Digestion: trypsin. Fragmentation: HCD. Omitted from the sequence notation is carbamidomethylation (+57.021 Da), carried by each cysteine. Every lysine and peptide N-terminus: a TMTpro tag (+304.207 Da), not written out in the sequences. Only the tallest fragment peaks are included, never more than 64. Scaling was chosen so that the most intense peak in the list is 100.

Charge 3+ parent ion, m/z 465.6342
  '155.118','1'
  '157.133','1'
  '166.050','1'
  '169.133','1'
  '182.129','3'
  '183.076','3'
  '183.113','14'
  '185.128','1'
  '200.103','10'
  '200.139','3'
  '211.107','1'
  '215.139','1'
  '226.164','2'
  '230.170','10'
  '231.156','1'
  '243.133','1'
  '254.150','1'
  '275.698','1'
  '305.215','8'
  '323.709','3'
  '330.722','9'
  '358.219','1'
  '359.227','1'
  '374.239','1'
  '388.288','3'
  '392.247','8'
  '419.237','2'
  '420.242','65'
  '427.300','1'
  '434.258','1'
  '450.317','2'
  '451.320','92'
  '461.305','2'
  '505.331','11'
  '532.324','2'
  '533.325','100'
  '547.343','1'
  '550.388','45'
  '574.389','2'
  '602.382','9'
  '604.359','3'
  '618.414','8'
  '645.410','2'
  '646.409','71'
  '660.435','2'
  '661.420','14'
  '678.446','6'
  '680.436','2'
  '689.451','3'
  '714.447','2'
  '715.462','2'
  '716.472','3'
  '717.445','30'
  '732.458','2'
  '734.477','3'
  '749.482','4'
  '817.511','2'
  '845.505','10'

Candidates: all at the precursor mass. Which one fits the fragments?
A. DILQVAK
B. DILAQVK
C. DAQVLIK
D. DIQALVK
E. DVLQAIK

Candidate B, DILAQVK.

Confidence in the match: confident
Ions assigned:
451.320: y1 +K
226.164: y1++
550.388: y2 +V
275.698: y2++
678.446: y3 +Q
749.482: y4 +A
420.242: b1 +D
533.325: b2 +I
646.409: b3 +L
717.445: b4 +A
845.505: b5 +Q
660.435: y3-H2O
661.420: y3-NH3
732.458: y4-NH3
392.247: a1
505.331: a2
618.414: a3
689.451: a4
817.511: a5
157.133: int LA-CO
185.128: int LA
200.103: int AQ
305.215: cleaved tag